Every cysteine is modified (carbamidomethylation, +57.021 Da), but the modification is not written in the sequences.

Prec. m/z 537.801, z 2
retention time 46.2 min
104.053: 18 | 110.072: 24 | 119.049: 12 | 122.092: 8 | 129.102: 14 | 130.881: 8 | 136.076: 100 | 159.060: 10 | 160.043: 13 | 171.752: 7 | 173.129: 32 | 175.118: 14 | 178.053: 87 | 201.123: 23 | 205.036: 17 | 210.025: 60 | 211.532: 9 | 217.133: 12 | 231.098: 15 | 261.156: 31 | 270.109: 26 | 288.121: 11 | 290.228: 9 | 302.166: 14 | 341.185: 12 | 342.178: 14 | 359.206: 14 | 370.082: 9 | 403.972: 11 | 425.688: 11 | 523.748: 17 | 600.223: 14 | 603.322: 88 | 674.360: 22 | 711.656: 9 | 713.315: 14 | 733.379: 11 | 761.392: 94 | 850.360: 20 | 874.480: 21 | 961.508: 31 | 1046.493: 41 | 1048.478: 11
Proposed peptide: ISISAPFPSR
Confidence: 99%
Other contenders: nothing close
Mods: none
Elemental formula: C49H79N13O14
Theoretical neutral mass: 1073.5869 Da
Bond coverage: 7 of 9
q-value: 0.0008
Measured neutral mass: 1073.587 Da
Order taken from the database: P6-F7, P8-S9
Assignments: y1 175.118; y3 359.206; y5 603.322; y5++ 302.166; y6 674.360; y7 761.392; y8 874.480; y9 961.508; b2 201.123; y3-NH3 342.178; a2 173.129

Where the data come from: Proteins were proteolysed with trypsin. The instrument was Q Exactive, and the fragmentation method was HCD.